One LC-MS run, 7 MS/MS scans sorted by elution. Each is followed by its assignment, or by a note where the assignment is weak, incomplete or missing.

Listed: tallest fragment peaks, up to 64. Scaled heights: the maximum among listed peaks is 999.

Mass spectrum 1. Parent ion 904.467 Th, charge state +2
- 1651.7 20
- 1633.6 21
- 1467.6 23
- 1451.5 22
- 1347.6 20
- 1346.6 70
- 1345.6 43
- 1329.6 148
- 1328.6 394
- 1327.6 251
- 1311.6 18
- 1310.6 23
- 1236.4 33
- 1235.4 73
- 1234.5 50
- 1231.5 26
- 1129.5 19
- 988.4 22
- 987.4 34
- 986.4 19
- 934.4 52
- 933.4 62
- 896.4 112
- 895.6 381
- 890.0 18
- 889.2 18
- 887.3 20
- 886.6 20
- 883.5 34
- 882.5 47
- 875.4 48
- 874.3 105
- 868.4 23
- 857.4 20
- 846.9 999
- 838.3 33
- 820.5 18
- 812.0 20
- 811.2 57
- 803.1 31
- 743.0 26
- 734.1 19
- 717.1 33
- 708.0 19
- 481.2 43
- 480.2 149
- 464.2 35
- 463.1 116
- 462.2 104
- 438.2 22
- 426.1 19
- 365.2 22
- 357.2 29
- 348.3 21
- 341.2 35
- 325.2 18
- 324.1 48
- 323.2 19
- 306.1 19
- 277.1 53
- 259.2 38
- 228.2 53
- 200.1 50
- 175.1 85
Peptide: DAHRPGWLPVSESVTR isolated at M+1
Conf.: confident
Cleavages seen: 8 of 15 | Protein's organism: Homo sapiens
Fragment assignments:
- 175.1: y1+
- 462.2: y4+
- 874.3: y8+
- 987.4: y9+
- 846.9: y15++
- 324.1: b3+
- 480.2: b4+
- 933.4: b8+
- 1129.5: b10+
- 1345.6: b12+
- 259.2: y2-NH3+
- 357.2: y3-H2O+
- 857.4: y8-NH3+
- 1310.6: y12-NH3+
- 306.1: b3-H2O+
- 463.1: b4-NH3+
- 1328.6: b12-NH3+
- 1327.6: y12+ or b12-H2O+
- 464.2: b4-NH3+ isotope
- 481.2: b4+ isotope
- 875.4: y8+ isotope
- 988.4: y9+ isotope
- 1311.6: y12-NH3+ isotope
- 1329.6: b12-NH3+ isotope

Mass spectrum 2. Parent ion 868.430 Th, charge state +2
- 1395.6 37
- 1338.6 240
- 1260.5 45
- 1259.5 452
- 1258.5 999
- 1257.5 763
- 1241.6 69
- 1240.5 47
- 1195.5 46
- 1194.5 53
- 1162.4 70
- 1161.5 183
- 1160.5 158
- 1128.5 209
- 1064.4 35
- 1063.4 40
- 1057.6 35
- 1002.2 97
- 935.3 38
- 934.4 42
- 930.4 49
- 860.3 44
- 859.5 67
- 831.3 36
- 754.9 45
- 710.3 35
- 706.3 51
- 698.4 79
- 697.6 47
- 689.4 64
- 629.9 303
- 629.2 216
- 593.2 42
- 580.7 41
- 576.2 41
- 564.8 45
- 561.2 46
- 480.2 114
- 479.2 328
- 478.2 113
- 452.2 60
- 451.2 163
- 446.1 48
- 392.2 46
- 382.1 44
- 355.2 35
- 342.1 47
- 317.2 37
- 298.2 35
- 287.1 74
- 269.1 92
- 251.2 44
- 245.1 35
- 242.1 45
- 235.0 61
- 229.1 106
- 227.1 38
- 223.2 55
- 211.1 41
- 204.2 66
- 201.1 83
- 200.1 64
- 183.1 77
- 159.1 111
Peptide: DILHPPEVELDVTCR
Conf.: fairly confident
Cleavages seen: 9 of 14 | Protein's organism: Homo sapiens
Fragment assignments:
- 478.2: y4+
- 593.2: y5+
- 706.3: y6+
- 934.4: y8+
- 1063.4: y9+
- 1160.5: y10+
- 1257.5: y11+
- 629.2: y11++
- 229.1: b2+
- 342.1: b3+
- 479.2: b4+
- 1258.5: b11+
- 211.1: b2-H2O+
- 201.1: a2+
- 451.2: a4+
- 859.5: precursor-H2O++
- 480.2: b4+ isotope
- 1259.5: b11+ isotope

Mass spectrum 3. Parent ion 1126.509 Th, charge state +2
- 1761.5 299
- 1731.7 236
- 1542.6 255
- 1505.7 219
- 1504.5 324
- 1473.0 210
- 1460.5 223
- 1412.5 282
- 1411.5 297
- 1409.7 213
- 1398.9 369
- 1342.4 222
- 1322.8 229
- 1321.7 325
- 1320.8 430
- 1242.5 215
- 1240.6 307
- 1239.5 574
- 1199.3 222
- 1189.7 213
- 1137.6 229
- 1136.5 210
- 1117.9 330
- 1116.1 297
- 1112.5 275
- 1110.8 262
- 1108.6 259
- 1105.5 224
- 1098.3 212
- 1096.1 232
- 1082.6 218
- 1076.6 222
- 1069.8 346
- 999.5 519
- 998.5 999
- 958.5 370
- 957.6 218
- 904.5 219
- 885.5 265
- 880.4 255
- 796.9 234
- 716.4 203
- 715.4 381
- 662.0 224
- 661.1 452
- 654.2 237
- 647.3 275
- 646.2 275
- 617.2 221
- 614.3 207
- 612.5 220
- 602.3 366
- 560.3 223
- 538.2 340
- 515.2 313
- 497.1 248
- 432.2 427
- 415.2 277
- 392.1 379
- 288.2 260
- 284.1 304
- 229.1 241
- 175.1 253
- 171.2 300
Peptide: LDYVSMMC[+57.0215]NEQAYSLAVEK isolated at M+1
Conf.: tentative
Fragment assignments:
- 646.2: y6+
- 880.4: y8+
- 1137.6: y10+
- 1411.5: y12+
- 1542.6: y13+
- 1069.8: y18++
- 229.1: b2+
- 392.1: b3+
- 560.3: b5-H2O+
- 1117.9: precursor-NH3++
- 1412.5: y12+ isotope

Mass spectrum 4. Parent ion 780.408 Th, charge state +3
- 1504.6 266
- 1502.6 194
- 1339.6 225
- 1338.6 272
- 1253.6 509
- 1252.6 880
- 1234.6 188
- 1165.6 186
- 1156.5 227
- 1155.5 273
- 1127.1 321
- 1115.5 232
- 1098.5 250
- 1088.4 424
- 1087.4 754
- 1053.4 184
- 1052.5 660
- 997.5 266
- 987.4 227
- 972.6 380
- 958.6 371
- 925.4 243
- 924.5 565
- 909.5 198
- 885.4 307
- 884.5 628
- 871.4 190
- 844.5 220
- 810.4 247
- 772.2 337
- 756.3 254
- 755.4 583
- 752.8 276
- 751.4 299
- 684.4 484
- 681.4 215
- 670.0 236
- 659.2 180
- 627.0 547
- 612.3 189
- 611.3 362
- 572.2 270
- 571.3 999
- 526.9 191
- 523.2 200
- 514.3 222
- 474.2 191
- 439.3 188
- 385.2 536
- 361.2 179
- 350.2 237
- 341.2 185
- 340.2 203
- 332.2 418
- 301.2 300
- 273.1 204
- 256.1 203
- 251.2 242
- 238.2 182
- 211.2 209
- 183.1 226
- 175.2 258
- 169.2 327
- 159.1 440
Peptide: LHVSLMENYPGTLQ[+0.9840]ALGEPIR
Conf.: confident
Cleavages seen: 16 of 20 | Protein's organism: Homo sapiens
Fragment assignments:
- 175.2: y1+
- 385.2: y3+
- 514.3: y4+
- 571.3: y5+
- 684.4: y6+
- 755.4: y7+
- 884.5: y8+
- 997.5: y9+
- 1098.5: y10+
- 1155.5: y11+
- 1252.6: y12+
- 627.0: y12++
- 251.2: b2+
- 350.2: b3+
- 681.4: b6+
- 810.4: b7+
- 924.5: b8+
- 1087.4: b9+
- 332.2: b3-H2O+
- 572.2: y5+ isotope
- 756.3: y7+ isotope
- 885.4: y8+ isotope
- 925.4: b8+ isotope
- 1088.4: b9+ isotope
- 1156.5: y11+ isotope
- 1253.6: y12+ isotope

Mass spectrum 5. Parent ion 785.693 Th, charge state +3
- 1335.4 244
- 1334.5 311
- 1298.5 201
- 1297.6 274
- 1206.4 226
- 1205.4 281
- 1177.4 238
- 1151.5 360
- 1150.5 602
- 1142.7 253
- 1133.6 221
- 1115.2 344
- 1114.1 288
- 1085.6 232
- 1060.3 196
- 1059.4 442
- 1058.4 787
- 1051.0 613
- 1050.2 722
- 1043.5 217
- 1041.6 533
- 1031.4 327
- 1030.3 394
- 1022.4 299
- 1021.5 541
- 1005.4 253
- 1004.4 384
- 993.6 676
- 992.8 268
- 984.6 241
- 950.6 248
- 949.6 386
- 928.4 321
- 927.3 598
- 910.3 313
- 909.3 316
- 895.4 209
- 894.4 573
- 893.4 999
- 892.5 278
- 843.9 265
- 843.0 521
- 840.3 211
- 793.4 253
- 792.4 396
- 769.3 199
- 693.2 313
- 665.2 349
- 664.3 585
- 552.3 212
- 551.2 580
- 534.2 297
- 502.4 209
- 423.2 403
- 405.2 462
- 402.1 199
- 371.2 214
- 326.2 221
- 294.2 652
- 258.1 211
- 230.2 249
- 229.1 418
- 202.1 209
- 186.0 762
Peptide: unassigned

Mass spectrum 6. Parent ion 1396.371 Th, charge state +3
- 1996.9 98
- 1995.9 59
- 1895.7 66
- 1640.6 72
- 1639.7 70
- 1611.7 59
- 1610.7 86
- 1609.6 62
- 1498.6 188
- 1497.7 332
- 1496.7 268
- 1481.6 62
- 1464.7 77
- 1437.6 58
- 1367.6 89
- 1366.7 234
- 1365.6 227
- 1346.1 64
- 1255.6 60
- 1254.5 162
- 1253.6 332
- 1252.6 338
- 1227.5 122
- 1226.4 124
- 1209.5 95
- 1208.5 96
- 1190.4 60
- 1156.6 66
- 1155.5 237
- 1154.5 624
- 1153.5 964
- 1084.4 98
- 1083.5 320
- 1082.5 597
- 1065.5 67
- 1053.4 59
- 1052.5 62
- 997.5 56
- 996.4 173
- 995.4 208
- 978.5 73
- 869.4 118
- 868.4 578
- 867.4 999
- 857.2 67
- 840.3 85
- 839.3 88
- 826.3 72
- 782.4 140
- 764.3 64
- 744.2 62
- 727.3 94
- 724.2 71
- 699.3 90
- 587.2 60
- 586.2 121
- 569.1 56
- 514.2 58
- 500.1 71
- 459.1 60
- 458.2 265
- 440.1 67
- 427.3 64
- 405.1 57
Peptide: YTLSYTAGPQ[+0.9840]GSPLSDPDVQITGNNIMLVASQPALQGPER
Conf.: doubtful
Runners-up: YTLSYTAGPQGSPLSDPDVQITGNNIMLVASQPALQGPER isolated at M+1 (doubtful); YTLSYTAGPQGSPLSDPDVQITGNNIMLVASQ[+0.9840]PALQGPER (doubtful); YTLSYTAGPQGSPLSDPDVQITGN[+0.9840]NIMLVASQPALQGPER (doubtful)
Fragment assignments (best match):
- 458.2: y4+
- 586.2: y5+
- 699.3: y6+
- 867.4: y8+
- 995.4: y9+
- 1082.5: y10+
- 1153.5: y11+
- 1252.6: y12+
- 1365.6: y13+
- 1496.7: y14+
- 1995.9: y19+
- 1226.4: y23++
- 857.2: b8+
- 1437.6: b14+
- 1639.7: b16+
- 1346.1: b26++
- 440.1: y4-H2O+
- 569.1: y5-NH3+
- 978.5: y9-NH3+
- 1366.7: y26-H2O++
- 782.4: b7-H2O+
- 839.3: b8-H2O+
- 459.1: y4+ isotope
- 587.2: y5+ isotope
- 868.4: y8+ isotope
- 1154.5: y11+ isotope
- 1253.6: y12+ isotope
- 1640.6: b16+ isotope

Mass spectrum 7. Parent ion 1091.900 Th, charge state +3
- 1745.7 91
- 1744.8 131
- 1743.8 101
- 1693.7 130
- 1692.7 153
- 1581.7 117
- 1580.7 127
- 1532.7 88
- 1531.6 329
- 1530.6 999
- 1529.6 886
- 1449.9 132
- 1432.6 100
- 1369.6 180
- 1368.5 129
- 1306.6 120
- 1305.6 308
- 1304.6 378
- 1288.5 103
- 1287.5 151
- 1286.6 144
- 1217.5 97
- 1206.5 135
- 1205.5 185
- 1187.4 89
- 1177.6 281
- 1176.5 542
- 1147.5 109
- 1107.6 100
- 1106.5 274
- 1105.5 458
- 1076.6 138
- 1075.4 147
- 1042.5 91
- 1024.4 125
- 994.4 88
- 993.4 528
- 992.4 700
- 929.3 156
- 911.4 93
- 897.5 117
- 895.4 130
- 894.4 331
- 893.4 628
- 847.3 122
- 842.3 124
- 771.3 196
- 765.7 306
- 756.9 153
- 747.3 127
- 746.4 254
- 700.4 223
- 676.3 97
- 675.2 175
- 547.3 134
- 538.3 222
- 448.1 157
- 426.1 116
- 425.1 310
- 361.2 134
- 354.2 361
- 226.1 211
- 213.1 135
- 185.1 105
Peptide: LVYPPGFMGLAASLYYPQQAIVFAQVSGER isolated at M+1
Conf.: fairly confident
Cleavages seen: 15 of 29 | Protein's organism: Homo sapiens
Fragment assignments:
- 361.2: y3+
- 448.1: y4+
- 547.3: y5+
- 675.2: y6+
- 746.4: y7+
- 893.4: y8+
- 992.4: y9+
- 1105.5: y10+
- 1176.5: y11+
- 1432.6: y13+
- 1529.6: y14+
- 765.7: y14++
- 1692.7: y15+
- 847.3: y15++
- 1530.6: y28++
- 213.1: b2+
- 538.3: b10++
- 1217.5: b12+
- 1580.7: b15+
- 1743.8: b16+
- 185.1: a2+
- 1075.4: b10+ or b20-H2O++
- 1147.5: y21-NH3++ or y21-H2O++
- 1286.6: b13-H2O+ or y12-H2O+
- 1304.6: y12+ or b13+
- 676.3: y6+ isotope
- 747.3: y7+ isotope
- 894.4: y8+ isotope
- 993.4: y9+ isotope
- 1106.5: y10+ isotope
- 1177.6: y11+ isotope
- 1581.7: b15+ isotope
- 1693.7: y15+ isotope
- 1744.8: b16+ isotope

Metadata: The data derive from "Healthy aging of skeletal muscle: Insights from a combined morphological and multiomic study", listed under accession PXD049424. Source species: Homo sapiens. Cryosections lysed in SDS buffer with sonication, reduced (TCEP), alkylated (IAA), S-Trap trypsin digestion; nano-LC C18 120 min gradient, DIA acquisition on Orbitrap with iRT standards; MaxQuant library-based LFQ. The sample: material: skeletal muscle biopsy; clinical group: healthy (no neuromuscular disorder); extract: whole tissue protein lysate, tryptic digest. Proteins were cut into peptides with trypsin. Precursors were fragmented using HCD; instrument: Orbitrap Fusion Lumos. Fragment m/z values are accurate only to about 0.5.